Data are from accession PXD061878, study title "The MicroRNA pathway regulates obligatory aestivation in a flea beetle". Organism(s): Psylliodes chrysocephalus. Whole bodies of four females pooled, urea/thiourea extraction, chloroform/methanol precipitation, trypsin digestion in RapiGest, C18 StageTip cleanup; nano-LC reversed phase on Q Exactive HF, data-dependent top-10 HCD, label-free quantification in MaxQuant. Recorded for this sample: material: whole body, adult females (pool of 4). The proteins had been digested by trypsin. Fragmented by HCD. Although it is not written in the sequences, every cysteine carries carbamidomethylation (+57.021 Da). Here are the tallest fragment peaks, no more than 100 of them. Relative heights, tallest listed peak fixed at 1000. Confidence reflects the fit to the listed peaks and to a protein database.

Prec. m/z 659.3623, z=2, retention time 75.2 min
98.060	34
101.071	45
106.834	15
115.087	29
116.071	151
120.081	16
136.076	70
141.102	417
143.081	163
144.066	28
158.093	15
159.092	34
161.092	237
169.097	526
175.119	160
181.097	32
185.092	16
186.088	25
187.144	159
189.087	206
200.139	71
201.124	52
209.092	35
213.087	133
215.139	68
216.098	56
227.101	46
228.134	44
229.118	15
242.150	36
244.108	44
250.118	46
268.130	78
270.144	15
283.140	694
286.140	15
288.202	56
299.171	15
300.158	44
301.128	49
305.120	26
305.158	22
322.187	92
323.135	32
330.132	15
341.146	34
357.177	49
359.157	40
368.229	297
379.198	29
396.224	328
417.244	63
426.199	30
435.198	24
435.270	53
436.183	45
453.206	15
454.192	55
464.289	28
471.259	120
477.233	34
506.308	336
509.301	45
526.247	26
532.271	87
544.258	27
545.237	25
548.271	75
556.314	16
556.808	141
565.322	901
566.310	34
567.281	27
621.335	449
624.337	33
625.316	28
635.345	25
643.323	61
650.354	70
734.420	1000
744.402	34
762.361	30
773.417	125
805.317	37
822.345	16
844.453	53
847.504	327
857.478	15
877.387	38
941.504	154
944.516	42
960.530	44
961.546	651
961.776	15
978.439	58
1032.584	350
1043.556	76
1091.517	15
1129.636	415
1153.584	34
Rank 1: STPANIIDALFR
Estimated confidence: 99%
Lower-ranked matches: none
PTMs: none
Precursor error: +0.9 ppm
Cleavages seen: 10 of 11
Protein match: Uncharacterized protein (PSYICH_LOCUS5165, A0A9P0CR19)
Species: Psylliodes chrysocephalus
Measured neutral mass: 1316.710 Da
Residues whose order the peaks leave open: S1-T2
Fragment ions: Imm-F at 120.081, int PA-CO at 141.102, y1-NH3 at 158.093, a2 at 161.092, int PA at 169.097, y1 at 175.119, int AN at 186.088, b2 at 189.087, int NI-CO at 200.139, int ID-CO at 201.124, int NI at 228.134, int ID at 229.118, b3-H2O at 268.130, int TPA at 270.144, int PAN at 283.140, b3 at 286.140, int ANI at 299.171, y2-NH3 at 305.158, y2 at 322.187, b4 at 357.177, int PANI at 396.224, y3 at 435.270, b5-H2O at 453.206, b5-NH3 at 454.192, y4 at 506.308, y10-H2O²⁺ at 556.314, y10-NH3²⁺ at 556.808, y10²⁺ at 565.322, b6-NH3 at 567.281, y5 at 621.335, int PANIID at 624.337, p-H2O²⁺ at 650.354, y6 at 734.420, y7 at 847.504, y8-NH3 at 944.516, y8 at 961.546, y9 at 1032.584, y10 at 1129.636
Probably mixed in: TLEAEVLQLTDDVANSEK (3+), giving b2 at 215.139, y4 at 477.233, b5 at 544.258, y5 at 548.271, y7 at 762.361, y8 at 877.387, y9 at 978.439, y10 at 1091.517